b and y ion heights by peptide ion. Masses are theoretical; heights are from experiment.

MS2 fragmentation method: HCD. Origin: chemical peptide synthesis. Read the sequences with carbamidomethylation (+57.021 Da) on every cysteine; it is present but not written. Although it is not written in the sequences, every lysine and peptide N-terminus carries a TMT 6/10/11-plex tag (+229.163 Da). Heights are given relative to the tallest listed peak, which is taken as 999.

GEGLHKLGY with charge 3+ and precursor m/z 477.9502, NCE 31
182.081:50 "y1"
239.103:40 "y2"
352.187:20 "y3"
362.203:619 "b5^2"
416.234:70 "b2"
423.755:130 "y5^2"
473.256:300 "b3"
508.808:20 "y7^2"
540.832:260 "b6^2"
586.340:999 "b4"
597.374:20 "b7^2"
625.885:20 "b8^2"
709.445:300 "y4"
723.399:30 "b5"
846.503:60 "y5"

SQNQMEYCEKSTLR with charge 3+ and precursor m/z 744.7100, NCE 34
175.119:999 "y1"
288.203:90 "y2"
317.202:310 "b1"
389.251:90 "y3"
417.274:400 "y5^2"
445.261:260 "b2"
476.283:130 "y4"
481.795:70 "y6^2"
559.304:300 "b3"
561.811:100 "y7^2"
643.342:470 "y8^2"
687.362:539 "b4"
707.864:80 "y9^2"
773.384:220 "y10^2"
818.403:200 "b5"
833.541:60 "y5"
837.413:90 "y11^2"
878.924:110 "b10^2"
894.435:80 "y12^2"
922.440:60 "b11^2"
947.445:330 "b6"
958.464:90 "y13^2"
972.963:130 "b12^2"
1029.505:410 "b13^2"
1110.509:70 "b7"
1122.614:60 "y7"
1270.539:20 "b8"
1285.677:60 "y8"
1399.582:40 "b9"
1545.760:20 "y10"

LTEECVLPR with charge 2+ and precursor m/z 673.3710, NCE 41
175.119:559 "y1"
272.172:729 "y2"
343.254:480 "b1"
385.256:190 "y3"
444.302:250 "b2"
484.324:130 "y4"
502.247:20 "y8^2"
573.345:559 "b3"
644.355:350 "y5"
702.387:899 "b4"
773.397:310 "y6"
862.418:999 "b5"
902.440:120 "y7"
961.486:300 "b6"
1003.488:310 "y8"
1074.570:70 "b7"

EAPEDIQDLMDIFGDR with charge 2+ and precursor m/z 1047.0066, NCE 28
175.119:420 "y1"
347.167:90 "y3"
359.213:519 "b1"
430.250:959 "b2"
494.236:110 "y4"
607.320:989 "y5"
656.345:130 "b4"
722.347:80 "y6"
771.372:999 "b5"
884.456:130 "b6"
966.471:669 "y8"
1012.515:110 "b7"
1127.542:689 "b8"
1322.641:719 "y11"
1486.693:539 "b11"
1663.763:320 "y14"
1734.800:150 "y15"

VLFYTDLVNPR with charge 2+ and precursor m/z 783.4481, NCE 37
175.119:100 "y1"
272.172:350 "y2"
329.239:889 "b1"
386.215:100 "y3"
442.323:549 "b2"
485.283:70 "y4"
589.391:410 "b3"
598.367:999 "y5"
713.394:70 "y6"
752.454:170 "b4"
814.442:130 "y7"
853.502:60 "b5"
968.529:719 "b6"
977.505:260 "y8"
1081.613:240 "b7"
1124.573:380 "y9"
1180.682:120 "b8"
1237.658:509 "y10"
1294.724:80 "b9"